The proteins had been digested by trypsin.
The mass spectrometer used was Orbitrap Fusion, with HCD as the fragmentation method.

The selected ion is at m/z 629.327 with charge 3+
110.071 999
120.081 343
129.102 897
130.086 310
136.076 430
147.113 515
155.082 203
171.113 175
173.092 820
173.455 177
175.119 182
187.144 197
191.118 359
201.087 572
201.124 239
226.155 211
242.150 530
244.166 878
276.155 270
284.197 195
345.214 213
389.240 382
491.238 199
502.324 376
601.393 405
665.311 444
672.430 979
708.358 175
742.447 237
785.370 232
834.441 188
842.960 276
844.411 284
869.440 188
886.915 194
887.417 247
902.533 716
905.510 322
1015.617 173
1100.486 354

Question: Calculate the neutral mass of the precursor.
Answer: Evaluating 3 × (m/z − 1.00728) gives 1884.959 Da.

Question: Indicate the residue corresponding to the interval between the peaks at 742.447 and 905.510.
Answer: Gap: 163.063 | Match: tyrosine (Y) | Residue mass: 163.063

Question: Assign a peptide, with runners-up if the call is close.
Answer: {"AFGHGFNIHYGQIVTPK": "almost certain, 99%"}

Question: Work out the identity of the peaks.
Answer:
- 110.071: immonium H
- 120.081: immonium F
- 129.102: y1-H2O
- 130.086: y1-NH3
- 136.076: immonium Y
- 147.113: y1
- 191.118: a2
- 226.155: y2-H2O
- 244.166: y2
- 345.214: y3
- 491.238: b9²⁺
- 665.311: b12²⁺
- 742.447: y7
- 834.441: y15²⁺
- 844.411: b8
- 905.510: y8

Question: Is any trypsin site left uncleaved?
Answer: The peptide contains none.